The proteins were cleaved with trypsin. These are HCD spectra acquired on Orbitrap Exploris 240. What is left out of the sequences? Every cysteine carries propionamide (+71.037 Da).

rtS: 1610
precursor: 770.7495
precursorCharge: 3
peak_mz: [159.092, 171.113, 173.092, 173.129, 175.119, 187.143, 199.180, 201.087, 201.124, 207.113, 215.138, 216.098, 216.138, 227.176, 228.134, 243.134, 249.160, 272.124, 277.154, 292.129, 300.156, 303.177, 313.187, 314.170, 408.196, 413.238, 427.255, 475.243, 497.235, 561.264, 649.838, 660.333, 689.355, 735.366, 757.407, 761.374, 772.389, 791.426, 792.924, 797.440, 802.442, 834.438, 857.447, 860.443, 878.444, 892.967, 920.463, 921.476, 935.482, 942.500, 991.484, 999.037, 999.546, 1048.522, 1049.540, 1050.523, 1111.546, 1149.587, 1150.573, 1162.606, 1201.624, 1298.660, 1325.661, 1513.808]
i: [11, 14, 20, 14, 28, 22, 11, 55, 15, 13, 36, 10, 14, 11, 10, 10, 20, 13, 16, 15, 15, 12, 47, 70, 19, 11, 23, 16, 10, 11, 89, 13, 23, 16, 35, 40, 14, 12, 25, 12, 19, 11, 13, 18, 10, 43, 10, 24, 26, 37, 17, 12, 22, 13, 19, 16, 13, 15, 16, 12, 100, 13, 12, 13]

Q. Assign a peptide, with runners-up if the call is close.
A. AELLVAEAPSKPIMVTVEEQR
Conf.: secure, 99%

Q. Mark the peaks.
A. 175.119 y1+, 303.177 y2+, 561.264 y4+, 660.333 y5+, 761.374 y6+, 860.443 y7+, 991.484 y8+, 1201.624 y10+, 1513.808 y13+, 757.407 y13++, 792.924 y14++, 857.447 y15++, 892.967 y16++, 942.500 y17++, 999.037 y18++, 201.087 b2+, 314.170 b3+, 427.255 b4+, 797.440 b8+, 173.092 a2+, 171.113 int. VA, 173.129 int. VT-CO, 199.180 int. LL-CO, 201.124 int. VT, 215.138 int. EL-CO, 227.176 int. LL, 243.134 int. EL, 272.124 int. AEA, 300.156 int. VAE, 313.187 int. PSK, 413.238 int. LVAE, 999.546 y18++ M+1